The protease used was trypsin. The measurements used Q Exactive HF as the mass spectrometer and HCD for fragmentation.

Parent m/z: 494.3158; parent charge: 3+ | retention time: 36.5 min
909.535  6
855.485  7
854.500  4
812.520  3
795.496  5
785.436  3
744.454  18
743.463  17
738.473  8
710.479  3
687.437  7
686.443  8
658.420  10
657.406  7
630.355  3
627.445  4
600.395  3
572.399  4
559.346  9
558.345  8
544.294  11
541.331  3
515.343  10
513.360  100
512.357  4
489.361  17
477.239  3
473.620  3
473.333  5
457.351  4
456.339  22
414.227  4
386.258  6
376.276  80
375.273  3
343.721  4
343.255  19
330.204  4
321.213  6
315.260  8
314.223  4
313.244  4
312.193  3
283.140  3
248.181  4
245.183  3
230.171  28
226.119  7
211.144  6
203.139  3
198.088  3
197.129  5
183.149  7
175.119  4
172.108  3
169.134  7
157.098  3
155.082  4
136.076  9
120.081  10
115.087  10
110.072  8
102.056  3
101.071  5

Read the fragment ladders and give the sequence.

A precursor at m/z 494.3158 with charge 3+ means a neutral mass of 1479.926 Da.

In the y series, reading runs from the C-terminus and begins at water plus a proton (19.018):
y1 376.276: +357.258 = K(+229.16)
y2 489.361: +113.085 = L/I
y3 572.399: +83.038 = T(-18.01)
y4 686.443: +114.044 = N
y5 743.463: +57.020 = G
From the last y ion to the intact peptide (MH+): 737.47 = an unresolved gap

b series (read from the N-terminus; start 1.007, a proton):
b1 343.255: +342.248 = L/I with the terminal +229.16
b2 456.339: +113.084 = L/I
b3 513.360: +57.021 = G
b5 738.473: +225.113 = a mass that would fit P + Q
b6 795.496: +57.023 = G
b7 909.535: +114.039 = N
Subtract the last b ion from the whole peptide (MH+, less water): 553.39 = an unresolved gap

Partial sequence: (tmt)-LLG(225.113 Da)GNT(-h2o)LK(tmt). Mass does not tell L from I, so L stands for either.

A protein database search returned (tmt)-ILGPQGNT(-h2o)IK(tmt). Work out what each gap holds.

Gap 225.113 -> PQ (225.111)
Peptide mass: 1479.918 Da (calculated).

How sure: 90%
Peaks accounted for: 101.07 imm. Q, 155.08 GP internal, 169.13 T(-h2o)I-CO internal, 197.13 T(-h2o)I internal, 198.09 NT(-h2o) internal, 226.12 PQ internal, 230.17 tag ion, 245.18 y2 2+, 283.14 GPQ internal, 315.26 a1, 343.26 b1, 343.72 y4 2+, 376.28 y1, 456.34 b2, 489.36 y2, 513.36 b3, 572.40 y3, 686.44 y4, 710.48 a5, 738.47 b5, 743.46 y5, 795.50 b6, 854.50 y6-NH3, 909.54 b7